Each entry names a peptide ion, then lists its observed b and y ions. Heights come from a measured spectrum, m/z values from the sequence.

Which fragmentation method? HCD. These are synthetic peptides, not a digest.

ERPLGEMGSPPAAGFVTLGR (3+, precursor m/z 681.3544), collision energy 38
175.119  0.53 y1
232.140  0.10 y2
286.151  0.18 b2
345.224  0.08 y3
435.711  0.05 b8++
446.272  0.31 y4
494.782  0.35 y10++
543.309  0.77 y11++
545.341  0.26 y5
553.309  0.06 b5
682.352  0.40 b6
692.409  0.13 y6
749.430  0.56 y7
813.392  0.10 b7
820.468  0.46 y8
870.414  0.27 b8
891.505  0.47 y9
957.446  0.50 b9
988.557  1.00 y10
1085.610  0.19 y11

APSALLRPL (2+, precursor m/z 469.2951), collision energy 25
132.102  1.00 y1
169.097  0.20 b2
229.155  0.15 y2
256.129  0.12 b3
306.216  0.04 y5++
327.166  0.12 b4
355.221  0.02 b7++
385.250  0.14 y7++
385.256  0.14 y3
403.748  0.02 b8++
433.777  0.98 y8++
440.250  0.10 b5
498.340  0.36 y4
553.334  0.03 b6
611.424  0.37 y5
682.461  0.23 y6
769.493  0.75 y7
866.546  0.05 y8

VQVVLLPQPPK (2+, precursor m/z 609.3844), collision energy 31
147.113  0.02 y1
228.134  1.00 b2
244.166  0.05 y2
283.668  0.01 y5++
327.203  0.40 b3
341.218  0.89 y3
426.271  0.06 b4
469.277  0.01 y4
539.355  0.05 b5
559.850  0.01 y10++
566.330  0.53 y5
652.439  0.03 b6
679.414  0.22 y6
792.498  0.31 y7
877.551  0.01 b8
891.566  0.39 y8
990.635  0.53 y9
1118.693  0.01 y10

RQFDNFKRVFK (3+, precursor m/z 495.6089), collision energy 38
147.113  0.21 y1
197.128  0.01 y3++
274.135  0.01 b4++
275.179  0.01 y4++
285.167  0.33 b2
294.181  0.11 y2
339.227  0.01 y5++
393.250  0.03 y3
412.761  0.04 y6++
432.235  0.25 b3
468.738  0.01 b7++
469.782  0.03 y7++
527.296  0.01 y8++
546.789  0.27 b8++
547.262  1.00 b4
549.351  0.33 y4
596.323  0.05 b9++
600.830  0.01 y9++
661.305  0.41 b5
669.857  0.05 b10++
677.446  0.27 y5
808.374  0.07 b6
824.514  0.09 y6
936.469  0.07 b7
938.557  0.03 y7
1053.584  0.01 y8
1200.652  0.01 y9

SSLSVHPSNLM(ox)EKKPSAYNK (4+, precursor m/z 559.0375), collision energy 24
147.113  0.01 y1
175.071  0.19 b2
261.156  0.01 y2
288.155  0.01 b3
306.161  0.01 b6++
340.174  0.01 y6++
375.187  0.02 b4
404.222  0.01 y7++
468.269  0.01 y8++
541.612  0.07 y14+++
551.287  0.01 b15+++
587.298  0.11 y15+++
606.308  0.01 y10++
611.315  0.01 b6
620.321  0.05 y16+++
649.332  0.48 y17+++
679.341  0.02 y6
687.026  1.00 y18+++
716.037  0.25 y19+++
811.914  0.13 y14++
880.443  0.02 y15++

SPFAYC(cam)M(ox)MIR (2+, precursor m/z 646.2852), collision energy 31
175.119  0.56 y1
185.092  0.66 b2
288.203  0.11 y2
332.160  0.56 b3
363.658  0.04 y5++
403.198  0.33 b4
419.243  0.07 y3
445.190  0.10 y6++
554.243  0.09 y8++
566.279  0.21 y4
602.769  0.45 y9++
726.310  0.50 y5
889.373  0.91 y6
960.410  1.00 y7
1107.478  0.57 y8

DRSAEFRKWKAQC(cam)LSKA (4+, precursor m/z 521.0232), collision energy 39
218.150  0.49 y2
272.135  0.18 b2
305.182  0.33 y3
359.167  0.07 b3
418.266  0.09 y4
430.204  0.22 b4
431.712  0.25 b7++
435.567  0.30 b10+++
453.247  0.34 y8++
459.246  0.20 b11+++
495.759  0.34 b8++
501.932  0.23 b12+++
508.282  0.23 y12+++
546.287  0.08 y9++
555.276  0.38 b13+++
559.247  1.00 b5
578.297  0.45 y5
588.799  0.15 b9++
592.970  0.12 b14+++
610.334  0.13 y10++
621.981  0.23 b15+++
652.847  0.47 b10++
688.365  0.32 b11++
706.355  0.07 y6
752.394  0.19 b12++
777.392  0.13 y7